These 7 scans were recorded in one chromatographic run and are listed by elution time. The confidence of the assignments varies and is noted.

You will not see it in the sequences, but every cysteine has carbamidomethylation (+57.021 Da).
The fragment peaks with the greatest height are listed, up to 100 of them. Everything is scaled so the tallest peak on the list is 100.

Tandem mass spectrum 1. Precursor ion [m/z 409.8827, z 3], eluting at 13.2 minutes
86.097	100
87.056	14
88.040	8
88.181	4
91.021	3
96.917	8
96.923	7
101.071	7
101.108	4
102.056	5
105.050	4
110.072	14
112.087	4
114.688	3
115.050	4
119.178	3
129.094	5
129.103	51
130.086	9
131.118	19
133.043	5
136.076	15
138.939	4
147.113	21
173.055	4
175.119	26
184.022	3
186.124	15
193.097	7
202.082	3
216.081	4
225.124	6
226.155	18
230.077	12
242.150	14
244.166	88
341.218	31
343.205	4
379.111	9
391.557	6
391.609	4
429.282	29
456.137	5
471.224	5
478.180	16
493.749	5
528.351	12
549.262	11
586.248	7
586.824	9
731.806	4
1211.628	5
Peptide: IQNN[Deamidated]DNVGKPK
Confidence: uncertain, 50%
Other contenders: IQN[Deamidated]NDNVGKPK - uncertain, 40%
Positional isomers that this scan does not fully resolve.
From protein: Serine/arginine-rich splicing factor 4 (SRSF4, Q08170)
Protein positions: 277-287
Annotated peaks, taking the likeliest candidate: 86.097 L/I immonium, 87.056 N immonium, 88.040 D immonium, 101.071 Q immonium, 101.108 K immonium, 129.103 y1-18, 130.086 y1-17, 147.113 y1, 186.124 internal GK, 202.082 internal NN[Deamidated]-28, 225.124 b2-17, 226.155 y2-18, 230.077 internal NN[Deamidated], 242.150 b2, 244.166 y2, 429.282 y4, 471.224 b4, 493.749 y9^2, 528.351 y5, 549.262 y10-17^2, 586.248 b5

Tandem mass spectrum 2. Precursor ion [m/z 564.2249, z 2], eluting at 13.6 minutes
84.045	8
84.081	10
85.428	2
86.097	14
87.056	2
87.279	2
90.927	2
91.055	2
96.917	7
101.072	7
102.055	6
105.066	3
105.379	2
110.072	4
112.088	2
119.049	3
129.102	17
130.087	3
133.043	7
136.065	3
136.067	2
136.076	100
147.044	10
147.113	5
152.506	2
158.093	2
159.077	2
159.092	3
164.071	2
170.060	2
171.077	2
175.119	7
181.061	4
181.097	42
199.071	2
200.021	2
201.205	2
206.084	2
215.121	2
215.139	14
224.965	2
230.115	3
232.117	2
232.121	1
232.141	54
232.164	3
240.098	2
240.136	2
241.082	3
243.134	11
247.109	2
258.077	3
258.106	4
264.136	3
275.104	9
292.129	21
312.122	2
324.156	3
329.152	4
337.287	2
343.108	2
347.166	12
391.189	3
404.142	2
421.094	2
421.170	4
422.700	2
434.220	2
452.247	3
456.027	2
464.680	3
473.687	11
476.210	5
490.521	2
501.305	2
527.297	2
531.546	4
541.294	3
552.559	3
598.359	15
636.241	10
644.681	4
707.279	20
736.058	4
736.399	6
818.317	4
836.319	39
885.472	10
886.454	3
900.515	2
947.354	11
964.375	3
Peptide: YQEACEN[Deamidated]GR
Confidence: secure, 99%
PTMs: deamidation on N7
Elemental formula: C44H66N14O19S
Calculated mass: 1126.4349 Da
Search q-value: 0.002
From protein: General transcription and DNA repair factor IIH helicase subunit XPD (ERCC2, P18074)
Protein positions: 584-592
Annotated peaks: 84.045 E-18 immonium, 101.072 Q immonium, 102.055 E immonium, 112.088 R-17 immonium, 133.043 C(cam) immonium, 136.076 Y immonium, 158.093 y1-17, 175.119 y1, 230.115 internal QE-28, 232.141 y2, 240.098 internal QE-18, 258.106 internal QE, 264.136 a2, 275.104 b2-17, 292.129 b2, 347.166 y3, 404.142 b3-17, 421.170 b3, 473.687 y8-18^2, 476.210 y4, 636.241 y5, 707.279 y6, 818.317 y7-18, 836.319 y7, 947.354 y8-17, 964.375 y8

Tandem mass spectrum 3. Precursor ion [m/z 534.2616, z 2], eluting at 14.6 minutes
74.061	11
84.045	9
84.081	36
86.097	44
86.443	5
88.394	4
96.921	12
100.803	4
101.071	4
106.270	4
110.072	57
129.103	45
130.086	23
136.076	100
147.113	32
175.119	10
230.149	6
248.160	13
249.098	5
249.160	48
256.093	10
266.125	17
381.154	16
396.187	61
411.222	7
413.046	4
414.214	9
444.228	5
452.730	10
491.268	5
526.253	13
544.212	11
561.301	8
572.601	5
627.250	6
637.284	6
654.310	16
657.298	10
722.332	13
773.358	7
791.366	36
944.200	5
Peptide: YIHQN[Deamidated]YTK
Confidence: secure, 99%
PTMs: deamidation on N5
Elemental formula: C49H70N12O15
Calculated mass: 1066.5084 Da
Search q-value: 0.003
From protein: Procollagen-lysine,2-oxoglutarate 5-dioxygenase 1 (PLOD1, Q02809)
Protein positions: 534-541
Annotated peaks: 74.061 T immonium, 84.045 Q-17 immonium, 84.081 K-17 immonium, 86.097 L/I immonium, 101.071 Q immonium, 110.072 H immonium, 129.103 y1-18, 130.086 y1-17, 136.076 Y immonium, 147.113 y1, 230.149 y2-18, 248.160 y2, 249.160 a2, 266.125 internal HQ, 381.154 internal HQN[Deamidated], 396.187 y6^2, 411.222 y3, 414.214 b3, 452.730 y7^2, 526.253 y4, 544.212 internal HQN[Deamidated]Y, 637.284 y5-17, 654.310 y5, 657.298 b5, 773.358 y6-18, 791.366 y6

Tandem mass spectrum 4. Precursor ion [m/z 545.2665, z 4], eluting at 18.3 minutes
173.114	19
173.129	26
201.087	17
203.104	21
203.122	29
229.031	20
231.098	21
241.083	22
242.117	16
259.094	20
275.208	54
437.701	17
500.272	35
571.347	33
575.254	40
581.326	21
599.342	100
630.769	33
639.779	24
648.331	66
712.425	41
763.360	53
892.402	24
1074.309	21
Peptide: KLEEVLSTEGAEEN[Deamidated]GNSDKK
Confidence: probable, 90%
PTMs: deamidation on N14
Elemental formula: C89H148N24O39
Calculated mass: 2177.0336 Da
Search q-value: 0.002
From protein: Protein phosphatase 1G (PPM1G, O15355)
Protein positions: 521-540
Annotated peaks: 201.087 internal AE, 203.104 internal TE-28, 231.098 internal TE, 241.083 internal EE-18, 259.094 internal EE, 275.208 y2, 437.701 y8-18^2, 500.272 b4, 571.347 a5, 575.254 y11^2, 581.326 b5-18, 599.342 b5, 630.769 y12-18^2, 639.779 y12^2, 648.331 y6, 712.425 b6, 763.360 y7, 892.402 y8

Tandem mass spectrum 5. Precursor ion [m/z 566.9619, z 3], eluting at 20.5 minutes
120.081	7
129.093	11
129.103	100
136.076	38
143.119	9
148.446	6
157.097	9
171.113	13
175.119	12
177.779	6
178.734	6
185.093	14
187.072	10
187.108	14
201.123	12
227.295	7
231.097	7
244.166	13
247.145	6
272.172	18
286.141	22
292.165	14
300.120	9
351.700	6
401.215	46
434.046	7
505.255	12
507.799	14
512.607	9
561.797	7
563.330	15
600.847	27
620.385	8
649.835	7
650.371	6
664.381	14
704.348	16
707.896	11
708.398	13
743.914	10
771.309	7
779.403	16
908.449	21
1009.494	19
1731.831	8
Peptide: YKGLN[Deamidated]LTEDTYKPR
Confidence: probable, 90%
PTMs: deamidation on N5
Elemental formula: C76H119N19O25
Calculated mass: 1697.8625 Da
From protein: Galectin-3-binding protein (LGALS3BP, Q08380)
Protein positions: 394-407
Annotated peaks: 136.076 Y immonium, 175.119 y1, 272.172 y2, 286.141 internal GLN[Deamidated], 292.165 b2, 505.255 y8^2, 512.607 y13^3, 561.797 y9^2, 563.330 y4, 664.381 y5, 779.403 y6, 908.449 y7, 1009.494 y8

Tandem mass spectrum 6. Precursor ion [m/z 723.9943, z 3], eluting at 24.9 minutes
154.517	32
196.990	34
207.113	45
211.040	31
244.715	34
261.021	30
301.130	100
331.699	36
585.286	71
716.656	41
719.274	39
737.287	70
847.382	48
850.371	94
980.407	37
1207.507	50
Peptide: YHYN[Deamidated]GTLLDGTSFDTSYSK
Confidence: favoured, 80%
Annotated peaks: 301.130 b2, 585.286 y5, 719.274 b6-18, 737.287 b6, 847.382 y7, 850.371 b7, 1207.507 y11

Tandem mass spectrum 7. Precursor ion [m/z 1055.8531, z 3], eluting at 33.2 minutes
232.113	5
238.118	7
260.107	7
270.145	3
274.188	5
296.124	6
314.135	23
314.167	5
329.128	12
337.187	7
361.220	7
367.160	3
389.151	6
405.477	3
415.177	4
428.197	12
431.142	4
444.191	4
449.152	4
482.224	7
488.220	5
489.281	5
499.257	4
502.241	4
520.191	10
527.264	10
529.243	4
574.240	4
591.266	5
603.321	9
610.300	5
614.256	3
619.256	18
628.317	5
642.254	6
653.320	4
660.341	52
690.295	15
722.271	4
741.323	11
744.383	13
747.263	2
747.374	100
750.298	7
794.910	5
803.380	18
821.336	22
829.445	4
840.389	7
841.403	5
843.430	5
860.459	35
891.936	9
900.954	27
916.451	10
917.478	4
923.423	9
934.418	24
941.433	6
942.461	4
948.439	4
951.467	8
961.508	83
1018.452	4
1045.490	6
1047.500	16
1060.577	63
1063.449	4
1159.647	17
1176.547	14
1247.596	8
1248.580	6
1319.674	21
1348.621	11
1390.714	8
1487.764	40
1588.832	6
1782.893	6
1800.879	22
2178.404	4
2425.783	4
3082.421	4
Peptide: MGMEAVMALLEATP[Oxidation]DTPACVVTLSGNQSVR via the M+1 peak
Confidence: probable, 90%
PTMs: oxidation on P14
Elemental formula: C131H222N36O46S4
Calculated mass: 3163.5022 Da
From protein: ATP-dependent 6-phosphofructokinase, liver type (PFKL, P17858)
Protein positions: 316-345
Annotated peaks: 232.113 internal CV-28, 260.107 internal CV, 270.145 internal TPA, 274.188 y2, 296.124 internal DTP-18, 314.135 internal DTP, 329.128 internal PAC, 361.220 y3, 389.151 internal GMEA, 428.197 internal PACV, 431.142 b4-18, 449.152 b4, 489.281 y4, 520.191 b5, 527.264 internal PACVV, 591.266 a6, 603.321 y5, 619.256 b6, 628.317 internal PACVVT, 660.341 y6, 744.383 y14^2, 747.374 y7, 750.298 b7, 794.910 y15^2, 821.336 b8, 843.430 y8-17, 860.459 y8, 934.418 b9, 961.508 y9, 1047.500 b10, 1060.577 y10, 1159.647 y11, 1176.547 b11, 1247.596 b12, 1319.674 y12, 1348.621 b13, 1390.714 y13, 1487.764 y14

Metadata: Biological source: Homo sapiens. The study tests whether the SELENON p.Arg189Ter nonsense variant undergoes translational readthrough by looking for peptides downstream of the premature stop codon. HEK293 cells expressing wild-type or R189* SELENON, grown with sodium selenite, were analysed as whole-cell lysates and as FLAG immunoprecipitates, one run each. Conditions of this sample: strain: HEK293; material: cultured cells; genotype: expressing SELENON R189* nonsense variant (FLAG-tagged); treatment: sodium selenite; dose: 1 µM; extract: FLAG immunoprecipitation, gel-separated. Protease for the digest: trypsin. Recorded with HCD fragmentation (instrument: Q Exactive).